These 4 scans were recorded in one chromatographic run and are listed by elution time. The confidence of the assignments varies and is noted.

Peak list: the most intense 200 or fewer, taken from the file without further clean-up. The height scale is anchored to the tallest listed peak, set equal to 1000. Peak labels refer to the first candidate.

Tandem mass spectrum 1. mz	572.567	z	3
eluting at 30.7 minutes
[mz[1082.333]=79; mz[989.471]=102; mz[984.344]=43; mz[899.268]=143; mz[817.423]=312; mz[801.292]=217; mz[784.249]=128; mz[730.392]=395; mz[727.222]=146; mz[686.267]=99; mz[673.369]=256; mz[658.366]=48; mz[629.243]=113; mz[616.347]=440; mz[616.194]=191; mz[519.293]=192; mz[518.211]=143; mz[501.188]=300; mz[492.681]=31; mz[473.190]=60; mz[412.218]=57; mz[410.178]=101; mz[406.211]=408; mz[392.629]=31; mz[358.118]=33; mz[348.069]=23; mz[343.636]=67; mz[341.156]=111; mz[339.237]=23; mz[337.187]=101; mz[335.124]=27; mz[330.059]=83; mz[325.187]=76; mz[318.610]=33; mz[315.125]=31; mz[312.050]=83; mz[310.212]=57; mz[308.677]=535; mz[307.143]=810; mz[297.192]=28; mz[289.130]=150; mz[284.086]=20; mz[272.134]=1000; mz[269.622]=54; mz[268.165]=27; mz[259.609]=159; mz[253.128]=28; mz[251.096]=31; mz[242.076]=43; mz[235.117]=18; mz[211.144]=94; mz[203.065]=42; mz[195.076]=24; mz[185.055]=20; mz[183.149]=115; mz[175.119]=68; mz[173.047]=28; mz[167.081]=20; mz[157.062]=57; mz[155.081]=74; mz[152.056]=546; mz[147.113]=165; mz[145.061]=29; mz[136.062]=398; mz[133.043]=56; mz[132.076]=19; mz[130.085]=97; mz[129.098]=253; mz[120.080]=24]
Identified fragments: 130.085 y1-NH3+; 133.043 imm. C(cam); 145.061 internal SG; 147.113 y1+; 155.081 internal GP; 183.149 internal PL-CO; 185.055 internal DS-H2O; 203.065 internal DS; 211.144 internal PL; 251.096 b4-H3PO4++; 268.165 internal GPL; 272.134 b2+; 289.130 y2-H2O+; 307.143 y2+; 308.677 y5++; 310.212 internal PLV; 315.125 b5-H3PO4++; 325.187 internal GGPL; 337.187 y6++; 341.156 b3-H3PO4+; 343.636 b6-H3PO4++; 392.629 b6++; 406.211 y3+; 501.188 b4-H3PO4+; 519.293 y4+; 616.347 y5+; 629.243 b5-H3PO4+; 673.369 y6+; 686.267 b6-H3PO4+; 727.222 b5+; 730.392 y7+; 784.249 b6+; 801.292 b7-H3PO4+; 817.423 y8+; 899.268 b7+; 989.471 y10+; 1082.333 b10-H2O+
Top hit: RDS[Phospho]C[Carbamidomethyl]QGDSGGPLVC[Carbamidomethyl]K (confidence 99%)
Chemical formula: C63H107N22O28PS2; Bonds covered: 11 of 14; Observed mass: 1714.679 Da

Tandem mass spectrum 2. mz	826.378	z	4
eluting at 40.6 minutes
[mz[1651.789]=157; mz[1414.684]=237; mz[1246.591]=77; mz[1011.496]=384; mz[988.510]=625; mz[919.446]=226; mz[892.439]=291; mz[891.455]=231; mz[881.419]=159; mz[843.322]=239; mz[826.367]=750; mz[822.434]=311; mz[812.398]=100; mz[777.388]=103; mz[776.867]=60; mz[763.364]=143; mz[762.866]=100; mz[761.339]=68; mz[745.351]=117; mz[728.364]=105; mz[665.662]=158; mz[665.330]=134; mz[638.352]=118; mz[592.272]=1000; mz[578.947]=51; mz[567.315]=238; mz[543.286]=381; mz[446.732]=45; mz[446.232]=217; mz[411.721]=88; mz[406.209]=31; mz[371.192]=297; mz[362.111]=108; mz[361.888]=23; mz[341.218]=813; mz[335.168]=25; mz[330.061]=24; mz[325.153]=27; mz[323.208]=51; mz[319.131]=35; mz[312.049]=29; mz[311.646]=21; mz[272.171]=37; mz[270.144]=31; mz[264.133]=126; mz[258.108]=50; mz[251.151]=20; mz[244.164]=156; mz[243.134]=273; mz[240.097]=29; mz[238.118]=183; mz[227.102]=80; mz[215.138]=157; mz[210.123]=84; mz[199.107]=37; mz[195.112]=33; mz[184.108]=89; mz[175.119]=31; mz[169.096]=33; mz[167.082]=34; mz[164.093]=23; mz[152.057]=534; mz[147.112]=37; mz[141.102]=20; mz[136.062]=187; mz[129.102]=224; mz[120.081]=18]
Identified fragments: 129.102 y1-H2O+; 141.102 internal AP-CO; 147.112 y1+; 169.096 internal AP; 195.112 internal PP; 199.107 internal PT; 215.138 a2+; 227.102 internal PE; 240.097 internal EQ-H2O; 243.134 b2+; 244.164 y2+; 258.108 internal EQ; 270.144 internal PTA; 323.208 y3-H2O+; 341.218 y3+; 362.111 internal PPS[Phospho]; 371.192 b3+; 411.721 y8++; 446.232 y9-H3PO4++; 446.732 y9-H3PO4++ isotope; 543.286 y11-H3PO4++; 567.315 y5+; 592.272 y11++; 638.352 y6+; 822.434 y8+; 891.455 y9-H3PO4+; 988.510 y10-H3PO4+; 1011.496 b19-H3PO4++
Top hit: LEQPEEDKYS[Phospho]KPTAPAPSAPPS[Phospho]PSAPEPPK (confidence 40%); alternatively LEQPEEDKYSKPT[Phospho]APAPSAPPS[Phospho]PSAPEPPK (confidence 40%); alternatively LEQPEEDKYSKPTAPAPS[Phospho]APPS[Phospho]PSAPEPPK (confidence 10%)
Observed mass: 3301.483 Da

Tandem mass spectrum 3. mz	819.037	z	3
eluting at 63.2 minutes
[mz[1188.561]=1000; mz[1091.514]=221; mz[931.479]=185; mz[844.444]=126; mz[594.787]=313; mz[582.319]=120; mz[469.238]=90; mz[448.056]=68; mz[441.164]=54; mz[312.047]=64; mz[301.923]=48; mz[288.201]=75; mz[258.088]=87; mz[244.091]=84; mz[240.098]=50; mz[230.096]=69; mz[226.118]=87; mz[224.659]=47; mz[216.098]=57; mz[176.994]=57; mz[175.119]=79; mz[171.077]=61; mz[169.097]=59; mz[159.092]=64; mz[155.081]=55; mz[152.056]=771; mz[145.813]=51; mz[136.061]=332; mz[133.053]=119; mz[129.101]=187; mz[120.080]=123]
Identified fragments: 175.119 y1+; 216.098 internal SAG; 230.096 internal PC[Carbamidomethyl]-CO; 244.091 internal EN; 258.088 internal PC[Carbamidomethyl]; 288.201 y2+; 469.238 b6-H3PO4+; 582.319 b7-H3PO4+; 594.787 y11++; 844.444 y8+; 931.479 y9+; 1091.514 y10+; 1188.561 y11+
Top hit: S[Phospho]LSAGAIENAC[Carbamidomethyl]LPC[Carbamidomethyl]SGGALEELR (confidence 60%); alternatively SLS[Phospho]AGAIENAC[Carbamidomethyl]LPC[Carbamidomethyl]SGGALEELR (confidence 30%)
Observed mass: 2454.089 Da

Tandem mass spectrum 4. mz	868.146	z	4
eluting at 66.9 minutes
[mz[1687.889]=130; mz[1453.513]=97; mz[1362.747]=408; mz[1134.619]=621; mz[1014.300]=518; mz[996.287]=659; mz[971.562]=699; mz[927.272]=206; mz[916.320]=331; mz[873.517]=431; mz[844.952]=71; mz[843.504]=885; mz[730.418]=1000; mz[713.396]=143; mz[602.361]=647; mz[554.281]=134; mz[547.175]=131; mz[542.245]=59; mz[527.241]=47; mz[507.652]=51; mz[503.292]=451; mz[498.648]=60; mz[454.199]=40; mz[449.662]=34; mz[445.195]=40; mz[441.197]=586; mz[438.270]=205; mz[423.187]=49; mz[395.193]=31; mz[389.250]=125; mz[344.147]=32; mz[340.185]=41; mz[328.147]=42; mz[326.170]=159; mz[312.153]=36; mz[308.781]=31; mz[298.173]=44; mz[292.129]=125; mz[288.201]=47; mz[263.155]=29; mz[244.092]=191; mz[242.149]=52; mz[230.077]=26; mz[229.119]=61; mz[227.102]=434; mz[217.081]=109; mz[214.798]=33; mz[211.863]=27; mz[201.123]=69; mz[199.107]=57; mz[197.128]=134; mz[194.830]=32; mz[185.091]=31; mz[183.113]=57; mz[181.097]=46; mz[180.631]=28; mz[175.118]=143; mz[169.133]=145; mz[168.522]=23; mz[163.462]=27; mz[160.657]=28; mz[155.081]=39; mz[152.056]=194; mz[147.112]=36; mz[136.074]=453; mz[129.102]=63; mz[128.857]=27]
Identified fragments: 136.074 imm. Y; 169.133 internal PV-CO; 175.118 y1+; 181.097 internal TP-H2O; 185.091 internal SP; 197.128 internal PV; 199.107 internal TP; 201.123 internal DI-CO; 217.081 internal DT; 227.102 internal PE; 229.119 internal DI; 230.077 internal DGG; 242.149 internal QL; 244.092 internal QD; 288.201 y2+; 292.129 internal YQ; 326.170 internal PEV; 328.147 internal TPE; 389.250 y3+; 441.197 internal PEVD; 445.195 internal DIDT; 498.648 b10-H2O++; 503.292 y4+; 507.652 b10++; 547.175 b11-H2O++; 554.281 internal PEVDL; 602.361 y5+; 713.396 y6-NH3+; 730.418 y6+; 843.504 y7+; 916.320 b10-H3PO4+; 927.272 b9+; 971.562 y8+; 996.287 b10-H2O+; 1014.300 b10+; 1134.619 y9+; 1362.747 y11+; 1453.513 b14+; 1687.889 y14+
Top hit: KGS[Phospho]DDDGGDSPVQDIDTPEVDLYQLQVNTLR (confidence 90%)
Chemical formula: C142H226N39O60P; Bonds covered: 14 of 30; Observed mass: 3468.555 Da

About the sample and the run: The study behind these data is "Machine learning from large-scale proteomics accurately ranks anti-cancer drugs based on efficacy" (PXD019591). The sample is from Homo sapiens. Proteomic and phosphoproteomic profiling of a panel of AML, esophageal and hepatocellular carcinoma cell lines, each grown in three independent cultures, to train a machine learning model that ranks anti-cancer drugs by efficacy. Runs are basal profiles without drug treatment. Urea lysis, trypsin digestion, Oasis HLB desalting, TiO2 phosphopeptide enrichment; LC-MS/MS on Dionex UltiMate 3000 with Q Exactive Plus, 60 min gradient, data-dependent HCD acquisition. Sample details: material: cancer cell line. Cleaved with trypsin. The instrument used was Q Exactive Plus.